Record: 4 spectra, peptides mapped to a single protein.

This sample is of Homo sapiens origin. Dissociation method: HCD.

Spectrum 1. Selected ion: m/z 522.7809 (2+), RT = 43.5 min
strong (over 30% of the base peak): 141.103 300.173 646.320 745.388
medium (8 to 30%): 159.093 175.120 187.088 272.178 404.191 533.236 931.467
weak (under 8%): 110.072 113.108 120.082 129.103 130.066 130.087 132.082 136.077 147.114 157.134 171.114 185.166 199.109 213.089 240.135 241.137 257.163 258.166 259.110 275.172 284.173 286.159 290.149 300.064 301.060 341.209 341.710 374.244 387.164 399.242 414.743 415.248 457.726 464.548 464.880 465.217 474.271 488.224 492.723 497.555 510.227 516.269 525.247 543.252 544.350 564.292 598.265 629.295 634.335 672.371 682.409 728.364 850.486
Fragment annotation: 745.388 [y6] | 646.320 [y5] | 300.173 [b2] | 272.178 [a2] | 931.467 [y7] | 533.236 [y4] | 175.120 [y1] | 159.093 [imm W] | 404.191 [y3] | 399.242 [b3] | 286.159 [int WV] | 387.164 [y3-NH3] | 629.295 [y5-NH3] | 728.364 [y6-NH3] | 457.726 [y7-NH3++] | 290.149 [y2]
Ranked matches: {"IWVLENDR": "firm"}

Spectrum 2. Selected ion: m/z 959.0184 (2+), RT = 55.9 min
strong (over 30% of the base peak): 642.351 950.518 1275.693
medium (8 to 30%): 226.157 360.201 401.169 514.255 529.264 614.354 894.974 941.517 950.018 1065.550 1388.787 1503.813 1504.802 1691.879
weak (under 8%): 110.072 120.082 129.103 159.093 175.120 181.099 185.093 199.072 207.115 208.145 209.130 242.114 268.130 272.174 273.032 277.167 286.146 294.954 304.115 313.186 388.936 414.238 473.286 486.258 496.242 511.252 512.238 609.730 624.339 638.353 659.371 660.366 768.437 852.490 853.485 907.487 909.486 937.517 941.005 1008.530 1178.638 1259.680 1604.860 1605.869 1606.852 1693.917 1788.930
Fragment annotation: 1275.693 [y11] | 950.518 [precursor-NH3++] | 642.351 [b6] | 950.018 [precursor-H2O++] | 529.264 [b5] | 226.157 [b2] | 1388.787 [y12] | 401.169 [int PSTD] | 1065.550 [y9] | 1691.879 [y15] | 360.201 [y3] | 894.974 [y16++] | 514.255 [int PSTDL] | 1503.813 [y13] | 614.354 [a6] | 1788.930 [y16] | 1605.869 [y14 isotope] | 175.120 [y1] | 624.339 [b6-H2O] | 1008.530 [y8] | 1604.860 [y14] | 511.252 [b5-H2O] | 159.093 [imm W] | 473.286 [y4] | 120.082 [imm F] | 907.487 [y7] | 209.130 [b2-NH3] | 304.115 [int STD] | 659.371 [y5] | 1178.638 [y10] | 638.353 [y11++] | 512.238 [b5-NH3] | 852.490 [b8] | 414.238 [b4] | 208.145 [b2-H2O] | 313.186 [b3] | 185.093 [int PS]
Ranked matches: {"KPSTDLPLGTTFWLGQR": "firm"}

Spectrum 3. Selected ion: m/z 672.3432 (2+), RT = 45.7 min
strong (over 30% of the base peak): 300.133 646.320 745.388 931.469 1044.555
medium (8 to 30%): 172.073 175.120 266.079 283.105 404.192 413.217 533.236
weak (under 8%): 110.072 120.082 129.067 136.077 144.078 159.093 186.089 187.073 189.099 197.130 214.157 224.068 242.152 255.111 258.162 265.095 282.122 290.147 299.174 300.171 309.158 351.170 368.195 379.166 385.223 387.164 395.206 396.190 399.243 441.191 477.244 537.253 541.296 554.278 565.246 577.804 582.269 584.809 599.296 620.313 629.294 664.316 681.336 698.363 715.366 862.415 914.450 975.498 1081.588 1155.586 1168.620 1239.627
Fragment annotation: 931.469 [y7] | 300.133 [b3] | 745.388 [y6] | 646.320 [y5] | 1044.555 [y8] | 283.105 [b3-NH3] | 533.236 [y4] | 175.120 [y1] | 413.217 [b4] | 404.192 [y3] | 172.073 [b2] | 186.089 [int GQ] | 282.122 [b3-H2O] | 159.093 [imm W] | 396.190 [b4-NH3] | 582.269 [b5-NH3] | 300.171 [int IW] | 599.296 [b5] | 698.363 [b6] | 577.804 [y9-H2O++] | 914.450 [y7-NH3] | 395.206 [b4-H2O] | 214.157 [int QI-CO] | 385.223 [a4] | 387.164 [y3-NH3] | 681.336 [b6-NH3] | 290.147 [y2] | 399.243 [int IWV] | 629.294 [y5-NH3] | 144.078 [a2] | 299.174 [int GQI] | 242.152 [int QI] | 1155.586 [y9-NH3]
Ranked matches: {"NGQIWVLENDR": "firm"}

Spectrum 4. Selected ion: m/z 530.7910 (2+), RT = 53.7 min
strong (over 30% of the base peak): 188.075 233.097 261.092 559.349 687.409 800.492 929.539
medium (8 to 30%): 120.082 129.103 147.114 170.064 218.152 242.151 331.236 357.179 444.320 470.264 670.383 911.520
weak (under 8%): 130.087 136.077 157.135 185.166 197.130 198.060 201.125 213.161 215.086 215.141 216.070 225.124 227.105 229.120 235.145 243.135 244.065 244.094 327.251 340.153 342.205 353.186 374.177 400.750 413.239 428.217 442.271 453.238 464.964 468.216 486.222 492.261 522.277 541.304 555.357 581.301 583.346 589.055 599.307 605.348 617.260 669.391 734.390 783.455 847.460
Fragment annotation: 800.492 [y7] | 261.092 [b2] | 233.097 [a2] | 687.409 [y6] | 929.539 [y8] | 559.349 [y5] | 357.179 [int LQD] | 331.236 [y3] | 218.152 [y2] | 470.264 [int LQDI] | 444.320 [y4] | 147.114 [y1] | 670.383 [y6-NH3] | 129.103 [y1-H2O] | 242.151 [int LQ] | 911.520 [y8-H2O] | 342.205 [int DIL] | 130.087 [y1-NH3] | 374.177 [b3] | 244.094 [int QD] | 400.750 [y7++] | 225.124 [int EL-H2O] | 215.141 [int EL-CO] | 669.391 [y6-H2O] | 486.222 [int ELQD] | 617.260 [b5] | 201.125 [y2-NH3] | 229.120 [int DI] | 243.135 [int EL] | 522.277 [precursor-NH3++] | 413.239 [int DILA]
Ranked matches: {"MELQDILAK": "firm"}

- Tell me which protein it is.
  Protein kinase C-binding protein NELL2 (NELL2, Q99435).

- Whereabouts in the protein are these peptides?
  KPSTDLPLGTTFWLGQR (178-194), MELQDILAK (242-250), NGQIWVLENDR (649-659), IWVLENDR (652-659).

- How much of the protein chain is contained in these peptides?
  Sequence coverage is 5% (37 of 816 residues).